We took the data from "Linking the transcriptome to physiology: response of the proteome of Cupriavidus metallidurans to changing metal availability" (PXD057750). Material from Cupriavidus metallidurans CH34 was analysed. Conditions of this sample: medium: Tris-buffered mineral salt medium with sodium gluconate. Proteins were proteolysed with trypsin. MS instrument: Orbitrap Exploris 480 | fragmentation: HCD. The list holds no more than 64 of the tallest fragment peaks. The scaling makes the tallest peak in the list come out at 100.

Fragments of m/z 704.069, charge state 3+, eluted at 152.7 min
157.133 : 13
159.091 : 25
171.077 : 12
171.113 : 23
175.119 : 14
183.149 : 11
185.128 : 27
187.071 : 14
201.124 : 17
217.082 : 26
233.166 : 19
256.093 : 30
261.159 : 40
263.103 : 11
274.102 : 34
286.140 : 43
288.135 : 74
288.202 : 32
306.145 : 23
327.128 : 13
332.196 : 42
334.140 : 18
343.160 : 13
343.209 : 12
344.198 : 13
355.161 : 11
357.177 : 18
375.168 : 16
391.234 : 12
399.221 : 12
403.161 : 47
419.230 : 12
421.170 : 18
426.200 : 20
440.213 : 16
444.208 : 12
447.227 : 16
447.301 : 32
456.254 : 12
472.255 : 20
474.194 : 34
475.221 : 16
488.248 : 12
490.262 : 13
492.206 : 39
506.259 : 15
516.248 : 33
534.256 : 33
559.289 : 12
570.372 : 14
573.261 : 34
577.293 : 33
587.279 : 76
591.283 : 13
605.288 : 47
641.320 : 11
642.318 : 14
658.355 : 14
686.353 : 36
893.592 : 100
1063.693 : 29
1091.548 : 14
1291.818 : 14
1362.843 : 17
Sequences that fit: {"TDFDAVVADLGLPLIVKPAR": 0.90}
PTMs: none
Intensity explained: 17%
Cleavages seen: 8 of 19
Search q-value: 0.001
Protein: D-alanine--D-alanine ligase (ddl, Q1LIM8)
Residues: 133-152
Species: Cupriavidus metallidurans
Precursor neutral mass: 2109.185 Da
Specificity: one end was not made by the enzyme
Fragment assignments: y1 = 175.119 | b2 = 217.082 | y3 = 343.209 | y8^2 = 447.301 | y5 = 570.372 | y8 = 893.592 | y10 = 1063.693 | y12 = 1291.818 | y13 = 1362.843